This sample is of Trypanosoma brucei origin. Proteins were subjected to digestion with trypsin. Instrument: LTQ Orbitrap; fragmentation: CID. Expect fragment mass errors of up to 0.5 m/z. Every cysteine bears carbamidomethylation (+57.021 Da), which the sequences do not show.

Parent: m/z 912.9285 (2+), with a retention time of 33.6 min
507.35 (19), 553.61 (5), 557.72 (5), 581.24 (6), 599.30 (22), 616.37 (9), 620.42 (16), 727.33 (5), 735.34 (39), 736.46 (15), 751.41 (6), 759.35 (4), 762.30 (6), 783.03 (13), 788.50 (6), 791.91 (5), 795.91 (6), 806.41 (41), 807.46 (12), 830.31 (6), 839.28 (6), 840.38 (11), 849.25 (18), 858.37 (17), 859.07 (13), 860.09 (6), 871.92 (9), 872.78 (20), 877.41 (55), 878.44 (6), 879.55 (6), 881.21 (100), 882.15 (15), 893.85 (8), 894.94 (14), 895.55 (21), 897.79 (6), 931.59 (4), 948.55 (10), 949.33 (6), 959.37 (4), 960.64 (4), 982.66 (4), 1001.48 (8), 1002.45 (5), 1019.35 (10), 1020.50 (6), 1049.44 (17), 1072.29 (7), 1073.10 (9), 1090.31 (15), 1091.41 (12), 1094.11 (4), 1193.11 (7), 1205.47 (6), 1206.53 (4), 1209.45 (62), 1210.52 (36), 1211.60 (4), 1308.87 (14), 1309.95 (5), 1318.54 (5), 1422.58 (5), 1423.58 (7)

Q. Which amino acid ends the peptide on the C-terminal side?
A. Arginine, written R.

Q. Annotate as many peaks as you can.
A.
y4: 507.35
b6-NH3: 599.30
b6: 616.37
y5: 620.42
y6: 735.34
y6 iso1: 736.46
b7-NH3: 759.35
y14^2+: 762.30
y7-H2O: 788.50
y7: 806.41
y7 iso1: 807.46
y8: 877.41
y8 iso1: 878.44
y9 or b9: 948.55
b10-H2O: 1001.48
b10: 1019.35
b10 iso1: 1020.50
y10: 1049.44
b11: 1090.31
b11 iso1: 1091.41
b12: 1205.47
b12 iso1: 1206.53
y11: 1209.45
y11 iso1: 1210.52
b13: 1318.54
y13: 1422.58

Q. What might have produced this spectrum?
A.
#1 GMLTNVCTAAADINM[+15.9949]AR: 99%

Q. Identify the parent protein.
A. Glycerol-3-phosphate dehydrogenase [NAD(+)], glycosomal (GPD, P90593), residues 156 to 172.

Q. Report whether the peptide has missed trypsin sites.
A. Zero.

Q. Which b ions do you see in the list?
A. b6, b10, b11, b12 and b13.

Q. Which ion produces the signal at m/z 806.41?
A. The identity of the m/z 806.41 peak is y7: the last 7 residues (ADINMAR), charge 1+.